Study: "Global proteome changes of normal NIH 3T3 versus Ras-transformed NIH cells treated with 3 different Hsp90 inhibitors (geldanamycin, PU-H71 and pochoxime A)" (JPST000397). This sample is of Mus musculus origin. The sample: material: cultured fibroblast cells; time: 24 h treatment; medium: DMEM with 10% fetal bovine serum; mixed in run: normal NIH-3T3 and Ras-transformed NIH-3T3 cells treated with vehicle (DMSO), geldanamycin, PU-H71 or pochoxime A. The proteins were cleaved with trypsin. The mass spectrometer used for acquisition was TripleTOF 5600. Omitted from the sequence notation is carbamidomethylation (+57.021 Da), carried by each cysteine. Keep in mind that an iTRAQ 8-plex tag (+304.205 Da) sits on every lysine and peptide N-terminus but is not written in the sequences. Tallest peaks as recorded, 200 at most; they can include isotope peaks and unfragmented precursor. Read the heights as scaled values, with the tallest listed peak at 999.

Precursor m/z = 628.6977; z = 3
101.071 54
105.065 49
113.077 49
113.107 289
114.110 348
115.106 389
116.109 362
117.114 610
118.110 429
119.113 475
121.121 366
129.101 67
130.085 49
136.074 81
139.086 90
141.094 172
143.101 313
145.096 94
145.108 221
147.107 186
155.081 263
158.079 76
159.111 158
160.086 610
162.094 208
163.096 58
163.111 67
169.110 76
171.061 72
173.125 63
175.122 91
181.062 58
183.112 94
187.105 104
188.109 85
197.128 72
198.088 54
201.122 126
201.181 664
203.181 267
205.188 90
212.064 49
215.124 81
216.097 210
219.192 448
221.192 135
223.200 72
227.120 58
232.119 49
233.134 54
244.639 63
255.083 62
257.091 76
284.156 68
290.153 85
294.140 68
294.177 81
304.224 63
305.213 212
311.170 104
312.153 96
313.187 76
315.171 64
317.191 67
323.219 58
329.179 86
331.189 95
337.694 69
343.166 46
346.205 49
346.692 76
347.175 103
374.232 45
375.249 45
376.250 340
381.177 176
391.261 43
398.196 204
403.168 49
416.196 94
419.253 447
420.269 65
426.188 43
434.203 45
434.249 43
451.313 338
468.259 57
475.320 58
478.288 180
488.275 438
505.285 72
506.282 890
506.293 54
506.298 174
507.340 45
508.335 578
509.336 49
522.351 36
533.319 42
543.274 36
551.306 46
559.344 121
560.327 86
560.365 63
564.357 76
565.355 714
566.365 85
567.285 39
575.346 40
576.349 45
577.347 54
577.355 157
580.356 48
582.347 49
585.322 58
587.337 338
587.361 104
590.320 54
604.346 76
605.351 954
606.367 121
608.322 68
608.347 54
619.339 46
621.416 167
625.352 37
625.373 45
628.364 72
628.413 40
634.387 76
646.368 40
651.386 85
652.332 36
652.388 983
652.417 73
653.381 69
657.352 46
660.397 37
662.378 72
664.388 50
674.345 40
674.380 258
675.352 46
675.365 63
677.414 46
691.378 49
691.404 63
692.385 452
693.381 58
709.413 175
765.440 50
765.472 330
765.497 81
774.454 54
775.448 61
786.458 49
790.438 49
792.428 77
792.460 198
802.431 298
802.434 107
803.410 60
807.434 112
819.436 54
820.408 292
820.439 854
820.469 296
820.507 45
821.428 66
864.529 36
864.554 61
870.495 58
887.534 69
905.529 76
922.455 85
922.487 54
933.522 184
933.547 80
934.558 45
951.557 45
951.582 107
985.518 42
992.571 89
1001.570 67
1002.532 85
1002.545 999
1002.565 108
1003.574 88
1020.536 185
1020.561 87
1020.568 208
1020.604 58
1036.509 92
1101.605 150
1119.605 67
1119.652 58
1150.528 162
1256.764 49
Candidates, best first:
1) NSVSQISVLSGGK [near certain, 99%]
Modified residues: only the fixed ones; Share of listed intensity explained: 50%; Taxon: Mus musculus; Neutral mass: 1883.071 Da
Fragment annotation: imm Q at 101.071, reporter ion at 113.107, reporter ion at 114.110, reporter ion at 115.106, reporter ion at 116.109, reporter ion at 117.114, reporter ion at 118.110, reporter ion at 119.113, reporter ion at 121.121, internal-SV-CO at 159.111, internal-IS-CO at 173.125, internal-IS-H2O at 183.112, internal-SV at 187.105, internal-SQ-H2O at 198.088, internal-IS at 201.122, internal-SQ at 216.097, internal-SQI-H2O at 311.170, internal-SQI at 329.179, y5-H2O++ at 374.232, a1 at 391.261, b1 at 419.253, y1 at 451.313, a2 at 478.288, b2-H2O at 488.275, b2 at 506.282, y2 at 508.335, y2 isotope at 509.336, y3 at 565.355, a3 at 577.355, b3-H2O at 587.337, b3 at 605.351, y4 at 652.388, a4 at 664.388, b4-H2O at 674.380, b4-NH3 at 675.352, b4 at 692.385, y5 at 765.472, b5-H2O at 802.434, b5-NH3 at 803.410, b5 at 820.439, y6 at 864.529, a6 at 905.529, b6 at 933.522, y7-H2O at 933.547, y7-H2O isotope at 934.558, y7 at 951.582, b7-H2O at 1002.545, b7 at 1020.561, b8-H2O at 1101.605